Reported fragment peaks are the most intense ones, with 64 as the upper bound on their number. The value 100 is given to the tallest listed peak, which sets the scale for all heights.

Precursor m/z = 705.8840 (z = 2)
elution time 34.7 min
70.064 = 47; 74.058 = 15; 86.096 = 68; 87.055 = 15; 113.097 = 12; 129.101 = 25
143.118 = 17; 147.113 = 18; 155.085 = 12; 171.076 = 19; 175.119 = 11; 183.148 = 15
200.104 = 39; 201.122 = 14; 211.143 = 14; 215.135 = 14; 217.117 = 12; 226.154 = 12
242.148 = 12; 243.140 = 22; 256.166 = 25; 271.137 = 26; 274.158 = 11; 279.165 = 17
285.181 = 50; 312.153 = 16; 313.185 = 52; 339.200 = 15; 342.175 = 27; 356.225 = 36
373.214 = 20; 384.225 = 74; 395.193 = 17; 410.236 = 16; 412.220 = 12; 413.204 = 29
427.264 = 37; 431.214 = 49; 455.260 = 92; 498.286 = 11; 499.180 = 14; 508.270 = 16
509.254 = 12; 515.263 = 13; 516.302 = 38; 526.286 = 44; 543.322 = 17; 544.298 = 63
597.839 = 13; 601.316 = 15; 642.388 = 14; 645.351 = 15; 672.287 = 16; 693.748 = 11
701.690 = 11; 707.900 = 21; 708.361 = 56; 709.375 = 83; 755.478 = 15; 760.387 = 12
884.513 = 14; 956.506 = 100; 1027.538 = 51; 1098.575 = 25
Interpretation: AGALAAPVDIVEER [99%]
PTMs: none | Theoretical neutral mass: 1409.7514 Da | Mass error: +1.4 ppm | Cleavages seen: 7 of 13 | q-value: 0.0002 | Species: Methylotuvimicrobium alcaliphilum
Annotated peaks:
mz,ion
175.119,y1
645.351,y5
760.387,y6
956.506,y8
1027.538,y9
1098.575,y10
200.104,b3
313.185,b4
384.225,b5
455.260,b6
427.264,a6
242.148,int. GAL
256.166,int. ALA
312.153,int. PVD
339.200,int. AAPV
70.064,Imm-P
86.096,Imm-L/I

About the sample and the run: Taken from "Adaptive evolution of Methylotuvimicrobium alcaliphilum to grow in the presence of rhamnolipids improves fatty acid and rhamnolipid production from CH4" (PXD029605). Biological source: Methylotuvimicrobium alcaliphilum 20Z. Conditions of this sample: material: cells; medium: Pi medium with methane. Proteins were subjected to digestion with trypsin. Acquisition instrument: 6550 iFunnel Q-TOF LC/MS.